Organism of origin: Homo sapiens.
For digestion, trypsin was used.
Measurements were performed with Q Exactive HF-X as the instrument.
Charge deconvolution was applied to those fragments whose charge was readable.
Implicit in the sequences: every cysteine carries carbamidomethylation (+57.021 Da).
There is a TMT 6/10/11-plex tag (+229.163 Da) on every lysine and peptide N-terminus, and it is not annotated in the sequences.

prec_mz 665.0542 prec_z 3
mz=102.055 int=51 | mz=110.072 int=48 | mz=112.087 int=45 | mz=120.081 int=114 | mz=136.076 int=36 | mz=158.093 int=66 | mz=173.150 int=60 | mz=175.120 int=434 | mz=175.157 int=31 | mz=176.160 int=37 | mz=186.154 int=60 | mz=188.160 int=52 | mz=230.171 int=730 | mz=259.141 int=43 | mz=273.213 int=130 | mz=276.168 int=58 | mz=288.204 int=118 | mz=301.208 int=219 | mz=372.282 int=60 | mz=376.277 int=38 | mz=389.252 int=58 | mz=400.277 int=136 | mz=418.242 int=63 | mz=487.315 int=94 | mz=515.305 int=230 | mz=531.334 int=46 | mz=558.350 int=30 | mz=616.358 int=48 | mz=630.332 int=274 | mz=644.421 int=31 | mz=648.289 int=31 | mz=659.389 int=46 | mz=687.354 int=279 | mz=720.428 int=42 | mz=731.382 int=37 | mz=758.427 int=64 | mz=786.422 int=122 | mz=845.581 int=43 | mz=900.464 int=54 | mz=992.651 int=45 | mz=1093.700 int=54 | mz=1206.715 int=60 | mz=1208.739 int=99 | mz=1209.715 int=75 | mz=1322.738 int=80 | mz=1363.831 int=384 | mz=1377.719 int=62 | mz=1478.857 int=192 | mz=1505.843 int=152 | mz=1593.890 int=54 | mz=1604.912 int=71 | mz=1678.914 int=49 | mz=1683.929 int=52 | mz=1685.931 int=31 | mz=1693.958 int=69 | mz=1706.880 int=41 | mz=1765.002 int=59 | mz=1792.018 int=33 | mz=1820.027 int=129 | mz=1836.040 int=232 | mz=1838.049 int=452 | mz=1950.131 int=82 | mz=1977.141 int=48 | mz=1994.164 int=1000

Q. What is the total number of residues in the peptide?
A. The peptide is 14 residues long.

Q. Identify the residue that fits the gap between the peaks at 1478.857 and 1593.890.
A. Spacing 115.033 -> aspartate (D), residue mass 115.027.

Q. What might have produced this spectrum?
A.
  AVDDGVNTFKVLTR: 99%

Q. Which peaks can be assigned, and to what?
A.
* 175.12 = y1
* 276.17 = y2
* 389.25 = y3
* 845.58 = y5
* 992.65 = y6
* 1093.70 = y7
* 1363.83 = y10
* 1478.86 = y11
* 1593.89 = y12
* 301.21 = b1
* 400.28 = b2
* 515.31 = b3
* 630.33 = b4
* 687.35 = b5
* 786.42 = b6
* 900.46 = b7
* 1505.84 = b10
* 1604.91 = b11
* 158.09 = y1-NH3
* 259.14 = y2-NH3
* 273.21 = a1
* 372.28 = a2
* 487.32 = a3
* 758.43 = a6
* 720.43 = int NTFK
* 112.09 = immonium R-NH3
* 120.08 = immonium F
* 230.17 = intact tag

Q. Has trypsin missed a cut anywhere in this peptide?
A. missed=1; after K10.

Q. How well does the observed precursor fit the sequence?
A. m/z calculated: 665.0543. Resulting error: -0.1 ppm.

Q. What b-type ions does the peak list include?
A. b1, b2, b3, b4, b5, b6, b7, b10 and b11.